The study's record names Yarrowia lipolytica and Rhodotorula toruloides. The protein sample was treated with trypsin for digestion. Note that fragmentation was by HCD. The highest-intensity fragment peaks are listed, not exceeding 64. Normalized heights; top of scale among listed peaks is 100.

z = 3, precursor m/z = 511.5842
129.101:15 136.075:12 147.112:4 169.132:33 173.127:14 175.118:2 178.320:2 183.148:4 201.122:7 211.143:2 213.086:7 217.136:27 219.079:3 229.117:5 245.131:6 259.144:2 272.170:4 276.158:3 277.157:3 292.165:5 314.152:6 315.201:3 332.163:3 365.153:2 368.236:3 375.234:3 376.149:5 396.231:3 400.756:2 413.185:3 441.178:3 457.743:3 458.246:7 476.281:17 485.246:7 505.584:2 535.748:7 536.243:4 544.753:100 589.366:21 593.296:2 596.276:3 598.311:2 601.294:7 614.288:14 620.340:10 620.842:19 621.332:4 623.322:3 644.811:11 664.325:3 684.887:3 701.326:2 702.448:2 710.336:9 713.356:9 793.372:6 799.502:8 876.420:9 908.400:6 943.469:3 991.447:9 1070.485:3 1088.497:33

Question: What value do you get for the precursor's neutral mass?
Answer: 1531.731 Da = 3 × (m/z − 1.00728).

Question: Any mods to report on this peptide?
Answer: Nope.

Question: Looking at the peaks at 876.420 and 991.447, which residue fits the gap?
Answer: Spacing 115.027 -> aspartate (D), residue mass 115.027.

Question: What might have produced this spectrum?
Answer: LMSLPDYVESNHK
Confidence: confident

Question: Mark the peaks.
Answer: 129.101: y1-H2O; 136.075: imm(Y); 147.112: y1; 173.127: int SL-CO; 183.148: int LP-CO; 201.122: int SL; 211.143: int LP; 213.086: int PD; 217.136: a2; 219.079: int MS; 229.117: int VE; 245.131: b2; 314.152: b3-H2O; 332.163: b3; 376.149: int PDY; 485.246: y4; 505.584: precursor-H2O+++; 535.748: y9-H2O++; 536.243: y9-NH3++; 544.753: y9++; 596.276: y5-H2O; 601.294: y10++; 614.288: y5; 644.811: y11++; 701.326: y12-H2O++; 710.336: y12++; 713.356: y6; 876.420: y7; 991.447: y8; 1070.485: y9-H2O; 1088.497: y9

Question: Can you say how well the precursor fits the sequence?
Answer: With a calculated m/z of 511.5853, the error comes to -2.2 ppm.

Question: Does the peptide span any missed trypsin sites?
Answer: No missed cleavages.

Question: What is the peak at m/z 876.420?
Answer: That peak, m/z 876.420, is y7: the last 7 residues (YVESNHK), charge 1+.